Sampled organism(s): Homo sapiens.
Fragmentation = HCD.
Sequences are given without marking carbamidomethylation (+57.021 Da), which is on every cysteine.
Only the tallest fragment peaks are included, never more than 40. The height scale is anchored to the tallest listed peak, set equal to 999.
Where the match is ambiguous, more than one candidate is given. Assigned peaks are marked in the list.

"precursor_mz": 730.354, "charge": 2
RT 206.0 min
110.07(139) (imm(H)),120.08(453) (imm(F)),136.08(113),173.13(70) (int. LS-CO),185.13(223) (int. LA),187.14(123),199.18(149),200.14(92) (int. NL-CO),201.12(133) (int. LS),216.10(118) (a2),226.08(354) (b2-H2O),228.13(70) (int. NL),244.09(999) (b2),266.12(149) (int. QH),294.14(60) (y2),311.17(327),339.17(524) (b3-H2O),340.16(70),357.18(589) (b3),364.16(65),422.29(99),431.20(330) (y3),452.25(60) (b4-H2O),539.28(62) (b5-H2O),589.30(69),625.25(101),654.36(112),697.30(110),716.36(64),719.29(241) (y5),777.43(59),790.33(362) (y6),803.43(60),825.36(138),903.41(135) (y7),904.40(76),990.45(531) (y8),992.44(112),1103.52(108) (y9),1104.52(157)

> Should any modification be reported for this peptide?
No modifications to list.

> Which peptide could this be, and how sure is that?
ENLLSLACQHQF (almost certain, 99%)

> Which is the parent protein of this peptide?
E3 ubiquitin-protein ligase ARIH2 (ARIH2, O95376), residues 149 to 160.

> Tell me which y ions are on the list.
y2, y3, y5, y6, y7, y8 and y9.

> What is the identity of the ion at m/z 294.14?
m/z 294.14 is due to y2, that is, the last 2 residues (QF), charge 1+.